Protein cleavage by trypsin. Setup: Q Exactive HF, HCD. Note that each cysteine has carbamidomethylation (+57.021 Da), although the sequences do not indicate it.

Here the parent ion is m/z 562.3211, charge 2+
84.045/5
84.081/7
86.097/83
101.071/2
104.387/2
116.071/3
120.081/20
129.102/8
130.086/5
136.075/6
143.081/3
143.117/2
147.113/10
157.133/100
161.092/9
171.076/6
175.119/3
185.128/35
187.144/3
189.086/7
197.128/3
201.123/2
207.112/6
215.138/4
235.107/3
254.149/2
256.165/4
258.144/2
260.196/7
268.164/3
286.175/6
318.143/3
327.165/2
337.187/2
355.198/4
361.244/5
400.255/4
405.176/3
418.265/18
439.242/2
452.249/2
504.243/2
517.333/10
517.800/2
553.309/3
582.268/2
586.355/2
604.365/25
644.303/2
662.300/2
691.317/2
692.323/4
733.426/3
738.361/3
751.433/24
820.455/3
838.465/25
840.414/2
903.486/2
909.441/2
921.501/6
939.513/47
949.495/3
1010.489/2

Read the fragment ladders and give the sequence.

For precursor m/z 562.3211 and charge 2+: neutral mass 1122.628 Da.

The y ions, taken from the C-terminus, build up from water plus a proton (19.018):
y1 147.113: +128.095 = K
y2 260.196: +113.083 = L/I
y3 361.244: +101.048 = T
y4 418.265: +57.021 = G
y5 517.333: +99.068 = V
y6 604.365: +87.032 = S
y7 751.433: +147.068 = F
y8 838.465: +87.032 = S
y9 939.513: +101.048 = T
Subtract the last y ion from the whole peptide (MH+): 184.12 = a gap (could be A + L/I, in either order)

The b series goes from the N-terminus, and its starting value is a proton (1.007):
b2 185.128: +184.121 = a gap (could be A + L/I, in either order)
b3 286.175: +101.047 = T

Combined: <184.121>TSFSVGTLK. These steps give only the mass of each gap. Any L could be I.

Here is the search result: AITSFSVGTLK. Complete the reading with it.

184.121 = AI (calculated 184.121)
Whole peptide: calculated 1122.628 Da, measured 1122.628.

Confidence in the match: 99%
Ions assigned: 147.11 y1, 260.20 y2, 361.24 y3, 418.27 y4, 517.33 y5, 604.37 y6, 751.43 y7, 838.47 y8, 939.51 y9, 185.13 b2, 286.18 b3, 129.10 y1-H2O, 130.09 y1-NH3, 400.26 y4-H2O, 586.36 y6-H2O, 733.43 y7-H2O, 820.46 y8-H2O, 921.50 y9-H2O, 517.80 y10-H2O++, 268.16 b3-H2O, 355.20 b4-H2O, 157.13 a2, 553.31 parent-H2O++, 161.09 int TS-CO, 171.08 int TS-H2O, 187.14 int IT-CO, 189.09 int TS, 197.13 int IT-H2O, 207.11 int SF-CO, 215.14 int IT, 235.11 int SF, 258.14 int VGT, 84.08 imm. K-NH3, 86.10 imm. L/I, 120.08 imm. F